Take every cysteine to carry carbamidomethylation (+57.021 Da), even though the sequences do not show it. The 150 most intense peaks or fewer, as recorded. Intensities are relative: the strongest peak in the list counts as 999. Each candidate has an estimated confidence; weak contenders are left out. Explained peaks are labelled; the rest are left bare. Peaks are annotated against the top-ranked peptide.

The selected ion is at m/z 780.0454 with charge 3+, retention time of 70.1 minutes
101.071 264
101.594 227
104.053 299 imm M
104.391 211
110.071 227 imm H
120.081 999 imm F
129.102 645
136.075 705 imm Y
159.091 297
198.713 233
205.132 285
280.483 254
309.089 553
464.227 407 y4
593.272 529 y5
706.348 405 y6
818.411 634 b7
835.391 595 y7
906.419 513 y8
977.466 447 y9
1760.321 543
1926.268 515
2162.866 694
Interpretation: YHSLGLFPMDSLAAEIEGTMR
Certainty: 90%
Modified residues: none | Chemical formula: C103H160N26O32S2 | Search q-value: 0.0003 | Precursor neutral mass: 2337.114 Da | Order not shown by the fragments: Y1-F7, P8-L12, G18-R21

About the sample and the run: The sample is from Mus musculus. Sample details: material: heart. Enzymatic digestion was performed using trypsin. These spectra were measured on Q Exactive.